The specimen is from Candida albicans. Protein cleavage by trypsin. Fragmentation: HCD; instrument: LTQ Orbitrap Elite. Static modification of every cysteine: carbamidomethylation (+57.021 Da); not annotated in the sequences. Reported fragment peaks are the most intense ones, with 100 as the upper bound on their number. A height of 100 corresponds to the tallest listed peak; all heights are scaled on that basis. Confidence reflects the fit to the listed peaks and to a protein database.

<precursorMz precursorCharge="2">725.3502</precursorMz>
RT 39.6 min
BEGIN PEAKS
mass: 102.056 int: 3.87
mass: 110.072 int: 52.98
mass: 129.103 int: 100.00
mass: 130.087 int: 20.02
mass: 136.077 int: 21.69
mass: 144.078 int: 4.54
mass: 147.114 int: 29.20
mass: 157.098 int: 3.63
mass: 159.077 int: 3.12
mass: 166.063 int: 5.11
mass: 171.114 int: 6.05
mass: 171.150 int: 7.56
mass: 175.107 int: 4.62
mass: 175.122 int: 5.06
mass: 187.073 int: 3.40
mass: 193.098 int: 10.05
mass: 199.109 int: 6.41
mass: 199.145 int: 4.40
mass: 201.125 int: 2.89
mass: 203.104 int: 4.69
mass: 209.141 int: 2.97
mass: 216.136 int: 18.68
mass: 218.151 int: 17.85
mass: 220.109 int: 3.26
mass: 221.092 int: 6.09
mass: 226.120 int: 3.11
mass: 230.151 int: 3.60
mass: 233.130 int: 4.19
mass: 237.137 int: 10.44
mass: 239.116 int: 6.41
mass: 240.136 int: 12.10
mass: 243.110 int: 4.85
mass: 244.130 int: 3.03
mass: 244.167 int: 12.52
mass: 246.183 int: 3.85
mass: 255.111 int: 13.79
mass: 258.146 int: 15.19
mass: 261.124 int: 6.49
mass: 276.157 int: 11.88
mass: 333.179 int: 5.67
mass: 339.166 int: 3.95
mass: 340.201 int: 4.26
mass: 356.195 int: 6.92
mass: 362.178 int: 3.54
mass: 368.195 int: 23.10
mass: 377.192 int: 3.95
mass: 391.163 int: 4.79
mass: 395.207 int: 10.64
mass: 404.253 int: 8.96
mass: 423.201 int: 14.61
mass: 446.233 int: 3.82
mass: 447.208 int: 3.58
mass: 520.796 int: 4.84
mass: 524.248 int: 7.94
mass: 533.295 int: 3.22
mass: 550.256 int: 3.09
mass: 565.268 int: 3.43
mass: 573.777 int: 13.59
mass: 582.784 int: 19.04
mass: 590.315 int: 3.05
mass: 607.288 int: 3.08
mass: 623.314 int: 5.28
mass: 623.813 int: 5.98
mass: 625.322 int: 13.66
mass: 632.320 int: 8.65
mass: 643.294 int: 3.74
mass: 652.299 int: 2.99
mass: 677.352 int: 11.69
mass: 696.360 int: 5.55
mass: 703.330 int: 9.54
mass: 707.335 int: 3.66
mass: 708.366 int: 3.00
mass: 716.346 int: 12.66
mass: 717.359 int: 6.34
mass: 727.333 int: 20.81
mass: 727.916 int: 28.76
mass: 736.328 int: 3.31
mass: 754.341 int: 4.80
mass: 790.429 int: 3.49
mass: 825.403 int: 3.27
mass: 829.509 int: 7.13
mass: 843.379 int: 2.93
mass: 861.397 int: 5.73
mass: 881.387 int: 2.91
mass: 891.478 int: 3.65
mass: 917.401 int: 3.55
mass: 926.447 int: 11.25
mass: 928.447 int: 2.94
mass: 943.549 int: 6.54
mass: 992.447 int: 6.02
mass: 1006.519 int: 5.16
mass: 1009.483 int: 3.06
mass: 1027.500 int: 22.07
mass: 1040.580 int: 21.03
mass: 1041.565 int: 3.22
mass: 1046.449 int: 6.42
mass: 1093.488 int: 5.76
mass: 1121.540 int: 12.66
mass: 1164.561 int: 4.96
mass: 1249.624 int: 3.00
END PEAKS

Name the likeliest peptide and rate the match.
ADVHTTEYEKEK
Confidence: 99%
Other possibilities: none

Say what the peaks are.
y1-H2O (129.103), Imm-H (110.072), y1 (147.114), y8 (1027.500), Imm-Y (136.077), y1-NH3 (130.087), y9++ (582.784), a3 (258.146), b4 (423.201), y9-H2O++ (573.777), parent-H2O++ (716.346), y2 (276.157), y7 (926.447), a4 (395.207), y3 (404.253), y10++ (632.320), b5 (524.248), b9 (1046.449), y10-H2O++ isotope (623.813), y5 (696.360), y10-H2O++ (623.314), y9 (1164.561), b7 (754.341), Imm-E (102.056), b11-H2O++ (643.294), b8 (917.401), b2 (187.073), b7-H2O (736.328), y6 (825.403), y4 (533.295), a2 (159.077), int(EYEK) (550.256), b6-H2O (607.288), y8-H2O (1009.483), b11++ (652.299)

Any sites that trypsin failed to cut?
1: after K10.

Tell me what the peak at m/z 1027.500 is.
m/z 1027.500 is identified as y8, representing the last 8 residues (TTEYEKEK), charge 1+.

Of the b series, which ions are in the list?
b2, b4, b5, b7, b8, b9 and b11.

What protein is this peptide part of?
Heat shock protein 60, mitochondrial (HSP60, O74261), residues 370 to 381.